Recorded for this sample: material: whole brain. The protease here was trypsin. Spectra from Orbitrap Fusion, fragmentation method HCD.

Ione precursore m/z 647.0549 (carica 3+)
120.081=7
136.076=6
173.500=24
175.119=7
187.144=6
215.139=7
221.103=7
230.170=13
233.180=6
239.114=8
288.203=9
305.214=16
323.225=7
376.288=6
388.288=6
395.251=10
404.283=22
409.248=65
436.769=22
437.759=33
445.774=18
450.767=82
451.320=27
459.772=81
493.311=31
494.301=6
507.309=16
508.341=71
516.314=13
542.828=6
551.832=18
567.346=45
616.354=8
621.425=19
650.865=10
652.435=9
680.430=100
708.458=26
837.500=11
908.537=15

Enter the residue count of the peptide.
Length: 12 residues.

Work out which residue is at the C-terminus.
K, lysine.

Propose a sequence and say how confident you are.
(tmtpro)-VYLHTLAESIGK(tmtpro) (0.99)

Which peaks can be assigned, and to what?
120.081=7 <?>
136.076=6 <Imm-Y>
173.500=24 <?>
175.119=7 <?>
187.144=6 <internal-TL-CO>
215.139=7 <internal-TL>
221.103=7 <internal-HT-H2O>
230.170=13 <?>
233.180=6 <?>
239.114=8 <internal-HT>
288.203=9 <?>
305.214=16 <intact tag>
323.225=7 <?>
376.288=6 <a1>
388.288=6 <?>
395.251=10 <?>
404.283=22 <b1>
409.248=65 <b4++>
436.769=22 <?>
437.759=33 <?>
445.774=18 <?>
450.767=82 <b5-H2O++>
451.320=27 <y1>
459.772=81 <b5++>
493.311=31 <?>
494.301=6 <?>
507.309=16 <b6-H2O++>
508.341=71 <y2>
516.314=13 <b6++>
542.828=6 <b7-H2O++>
551.832=18 <b7++>
567.346=45 <b2>
616.354=8 <b8++>
621.425=19 <y3>
650.865=10 <b9-H2O++>
652.435=9 <a3>
680.430=100 <b3>
708.458=26 <y4>
837.500=11 <y5>
908.537=15 <y6>

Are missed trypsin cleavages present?
No.

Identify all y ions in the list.
y1, y2, y3, y4, y5 and y6.